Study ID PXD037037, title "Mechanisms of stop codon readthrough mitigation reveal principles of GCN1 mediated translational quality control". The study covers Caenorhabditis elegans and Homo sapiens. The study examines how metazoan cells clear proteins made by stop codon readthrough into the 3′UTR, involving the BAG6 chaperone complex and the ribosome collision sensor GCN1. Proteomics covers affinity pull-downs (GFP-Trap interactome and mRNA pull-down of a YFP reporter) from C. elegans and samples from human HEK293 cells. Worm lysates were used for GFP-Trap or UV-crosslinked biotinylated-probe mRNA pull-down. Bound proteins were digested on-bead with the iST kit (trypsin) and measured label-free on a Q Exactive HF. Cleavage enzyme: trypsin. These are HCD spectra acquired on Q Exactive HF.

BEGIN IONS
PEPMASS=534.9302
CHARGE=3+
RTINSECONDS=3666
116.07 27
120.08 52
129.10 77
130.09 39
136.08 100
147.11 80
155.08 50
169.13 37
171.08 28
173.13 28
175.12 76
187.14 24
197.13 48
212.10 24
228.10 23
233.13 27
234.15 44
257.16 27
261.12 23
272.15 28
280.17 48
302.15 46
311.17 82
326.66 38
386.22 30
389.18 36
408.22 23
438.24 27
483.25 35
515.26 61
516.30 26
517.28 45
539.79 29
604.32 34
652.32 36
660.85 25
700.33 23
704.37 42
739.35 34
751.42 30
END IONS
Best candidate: MSLELHM(ox)ADERVR
Probability correct: 85%
Alternative assignments: M(ox)SLELHMADERVR [5%]
The fragments leave the site open.
Modified residues: oxidation on M7
Formula: C65H111N21O22S2
Calculated mass: 1601.7654 Da
Bond coverage: 3 of 12
Measured neutral mass: 1601.769 Da
Marked peaks, assuming the first:
mz,ion
175.12,y1 +R
280.17,y4^2+ +ERV
515.26,y8^2+
257.16,y2-NH3
483.25,y8-CH4SO^2+